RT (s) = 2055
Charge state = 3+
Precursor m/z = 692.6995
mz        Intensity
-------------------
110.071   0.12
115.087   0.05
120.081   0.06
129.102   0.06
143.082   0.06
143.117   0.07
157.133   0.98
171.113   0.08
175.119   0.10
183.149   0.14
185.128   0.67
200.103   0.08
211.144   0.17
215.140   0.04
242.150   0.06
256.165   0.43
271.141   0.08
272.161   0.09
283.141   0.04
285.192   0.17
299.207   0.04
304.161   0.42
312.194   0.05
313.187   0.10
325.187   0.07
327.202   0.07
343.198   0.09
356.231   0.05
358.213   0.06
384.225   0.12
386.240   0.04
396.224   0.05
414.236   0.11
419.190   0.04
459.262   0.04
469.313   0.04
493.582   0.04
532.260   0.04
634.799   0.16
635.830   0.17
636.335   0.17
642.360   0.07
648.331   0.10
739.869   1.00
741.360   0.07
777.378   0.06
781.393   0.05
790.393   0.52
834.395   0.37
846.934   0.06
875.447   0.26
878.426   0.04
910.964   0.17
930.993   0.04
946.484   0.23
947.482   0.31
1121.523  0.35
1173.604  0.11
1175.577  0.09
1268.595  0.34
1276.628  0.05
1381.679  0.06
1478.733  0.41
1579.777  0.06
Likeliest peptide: AIAAGITPIFC[Propionamide]IGETKDER (prob. 0.90)
Chemical formula: C91H150N24O29S
Calculated mass: 2075.0721 Da
Matched intensity: 84%
Protein: Triosephosphate isomerase (tpiA, B2UP29)
Residues: 119-137
Observed mass: 2075.077 Da
Residues the ladder does not order: A1-I2, T15-K16
Peak assignments: {"int(AA-28)": 115.087, "imm(F)": 120.081, "int(AA)": 143.082, "int(GI-28)": 143.117, "a2": 157.133, "int(GI)": 171.113, "y1": 175.119, "int(PI-28)": 183.149, "b2": 185.128, "int(AAG)": 200.103, "int(PI)": 211.144, "int(IT)": 215.140, "int(AGI)": 242.150, "b3": 256.165, "int(GIT)": 272.161, "a4": 299.207, "y2": 304.161, "int(ITP)": 312.194, "int(IAAG)": 313.187, "b4": 327.202, "int(AGIT)": 343.198, "a5": 356.231, "int(PIF)": 358.213, "b5": 384.225, "y3": 419.190, "int(TPIF)": 459.262, "int(PIFC[Propionamide])": 532.260, "y10^2+": 634.799, "y5": 648.331, "y12^2+": 739.869, "y6": 777.378, "y13-18^2+": 781.393, "y13^2+": 790.393, "y7": 834.395, "y14^2+": 846.934, "y15^2+": 875.447, "y16^2+": 910.964, "y17^2+": 946.484, "y8": 947.482, "y9": 1121.523, "y10": 1268.595, "y11": 1381.679, "y12": 1478.733, "y13": 1579.777}

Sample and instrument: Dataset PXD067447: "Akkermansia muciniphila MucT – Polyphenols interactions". The sample was sourced from Akkermansia muciniphila ATCC BAA-835. Conditions of this sample: strain: MucT (ATCC BAA-835); material: cells; medium: basal medium; treatment: vehicle control; time: 12 h. Proteins were cut into peptides with trypsin. Mass spectrometer: Orbitrap Exploris 480. Fragmentation method: HCD.